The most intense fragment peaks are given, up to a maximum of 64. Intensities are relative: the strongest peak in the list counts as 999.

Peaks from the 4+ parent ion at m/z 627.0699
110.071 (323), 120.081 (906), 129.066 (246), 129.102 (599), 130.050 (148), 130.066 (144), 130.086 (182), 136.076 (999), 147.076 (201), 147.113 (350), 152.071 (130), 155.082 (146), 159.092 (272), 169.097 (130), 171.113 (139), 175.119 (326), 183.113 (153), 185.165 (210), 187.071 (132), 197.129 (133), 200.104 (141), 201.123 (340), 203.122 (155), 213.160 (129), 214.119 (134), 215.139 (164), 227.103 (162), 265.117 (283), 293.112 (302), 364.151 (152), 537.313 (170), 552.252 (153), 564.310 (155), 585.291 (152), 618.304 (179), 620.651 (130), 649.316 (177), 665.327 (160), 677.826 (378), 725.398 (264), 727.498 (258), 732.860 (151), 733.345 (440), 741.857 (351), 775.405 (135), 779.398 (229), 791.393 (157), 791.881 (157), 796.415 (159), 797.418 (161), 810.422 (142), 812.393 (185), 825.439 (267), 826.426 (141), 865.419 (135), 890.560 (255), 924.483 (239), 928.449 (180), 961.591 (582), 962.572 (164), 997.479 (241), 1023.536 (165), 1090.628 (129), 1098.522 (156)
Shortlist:
* AGAPPGLFNVVQGGAATGQFLCHHR, firm
Chemical formula: C111H169N35O30S; Calculated mass: 2504.2495 Da; Mass error: +0.4 ppm; Bonds covered: 15 of 24; Measured neutral mass: 2504.250 Da
Identified fragments: [(120.081, "F immonium"), (733.345, "y14-NH3++"), (677.826, "y13++"), (741.857, "y14++"), (175.119, "y1+"), (110.071, "H immonium"), (825.439, "b9+"), (129.066, "b2+"), (997.479, "y8+"), (924.483, "b10+"), (812.393, "y6+"), (649.316, "y12++"), (665.327, "y5+"), (791.393, "y15++"), (1098.522, "y9+"), (564.310, "b7+"), (552.252, "y4+"), (585.291, "y10++"), (732.860, "y14-H2O++"), (200.104, "b3+")]

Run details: Species listed for the study: Homo sapiens and Mus musculus. The sample: strain: C57BL/6; material: cerebellum; genotype: Sacs knockout; extract: whole tissue lysate (8 M urea); method: Orbitrap Exploris 480. The proteins underwent trypsin digestion. Dissociation method: HCD.